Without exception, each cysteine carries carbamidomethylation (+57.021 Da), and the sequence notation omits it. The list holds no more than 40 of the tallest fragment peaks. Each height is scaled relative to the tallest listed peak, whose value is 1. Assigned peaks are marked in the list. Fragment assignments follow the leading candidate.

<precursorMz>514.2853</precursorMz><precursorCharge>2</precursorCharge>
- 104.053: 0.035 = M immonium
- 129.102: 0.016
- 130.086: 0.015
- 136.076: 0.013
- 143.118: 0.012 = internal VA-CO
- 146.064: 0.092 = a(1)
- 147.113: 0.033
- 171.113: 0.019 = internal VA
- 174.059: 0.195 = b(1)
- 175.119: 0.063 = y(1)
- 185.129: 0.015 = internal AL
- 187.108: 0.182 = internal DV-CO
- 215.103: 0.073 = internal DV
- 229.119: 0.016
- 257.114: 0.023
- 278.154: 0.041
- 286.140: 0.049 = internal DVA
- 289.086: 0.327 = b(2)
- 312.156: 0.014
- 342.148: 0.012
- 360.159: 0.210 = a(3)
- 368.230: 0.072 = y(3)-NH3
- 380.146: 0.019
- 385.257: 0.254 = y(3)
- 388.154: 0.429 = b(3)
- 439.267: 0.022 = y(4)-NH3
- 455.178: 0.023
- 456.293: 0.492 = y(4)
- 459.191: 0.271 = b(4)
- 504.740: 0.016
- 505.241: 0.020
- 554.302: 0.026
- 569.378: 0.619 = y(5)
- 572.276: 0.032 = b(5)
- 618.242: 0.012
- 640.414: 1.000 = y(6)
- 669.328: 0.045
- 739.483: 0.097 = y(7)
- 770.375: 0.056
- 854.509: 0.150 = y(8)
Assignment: [Acetyl]-MDVALAPLR [0.99]
Monoisotopic mass: 1026.5532 Da | Error: +2.8 ppm | Intensity explained: 92% | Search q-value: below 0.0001

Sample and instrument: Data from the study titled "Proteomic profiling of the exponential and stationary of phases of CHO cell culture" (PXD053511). Source species: Cricetulus griseus. The sample: strain: CHO-K1GS (non-antibody producing); material: cell pellet; medium: CD FortiCHO with 4 mM L-glutamine; treatment: cycloheximide before harvest; dose: 100 µg/ml for 5 min; time: 96 h (exponential phase). The protease used was trypsin. Spectra were acquired by HCD fragmentation; the instrument was Orbitrap Eclipse.